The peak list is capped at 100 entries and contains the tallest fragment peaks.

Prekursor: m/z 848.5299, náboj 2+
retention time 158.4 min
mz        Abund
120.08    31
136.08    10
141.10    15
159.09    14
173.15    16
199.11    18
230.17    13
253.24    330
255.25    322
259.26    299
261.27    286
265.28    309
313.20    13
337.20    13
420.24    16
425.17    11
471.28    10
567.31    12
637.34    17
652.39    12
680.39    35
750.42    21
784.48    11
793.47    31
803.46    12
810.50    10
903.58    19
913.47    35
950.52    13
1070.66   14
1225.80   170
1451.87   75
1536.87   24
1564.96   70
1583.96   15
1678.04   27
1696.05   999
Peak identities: y4 (471.28) | y5 +K[TMTpro] (903.58) | b1 +[TMTpro]-D (420.24) | b2 +F (567.31) | b3 +L (680.39) | b4 +L (793.47) | b7 +K[TMTpro]PE (1451.87) | b8 +L (1564.96) | p (1696.05) | imm. F (120.08)
Interpretation: [TMTpro]-DFLLK[TMTpro]PELL [very likely]
Mods: a TMTpro tag on the N-terminus and a TMTpro tag on K5
Elemental formula: C69[13C]14H136N12[15N]4O20
Bonds covered: 7 of 8
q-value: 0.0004
Peptide ends: one end was not made by the enzyme

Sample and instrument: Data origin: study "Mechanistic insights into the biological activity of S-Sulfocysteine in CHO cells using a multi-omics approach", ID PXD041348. Organism: Cricetulus griseus. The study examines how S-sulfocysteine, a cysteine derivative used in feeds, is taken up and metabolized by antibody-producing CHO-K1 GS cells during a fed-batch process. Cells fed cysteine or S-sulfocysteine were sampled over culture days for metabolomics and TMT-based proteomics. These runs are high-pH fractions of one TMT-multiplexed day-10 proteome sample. The proteins underwent trypsin digestion. Spectra from timsTOF Pro.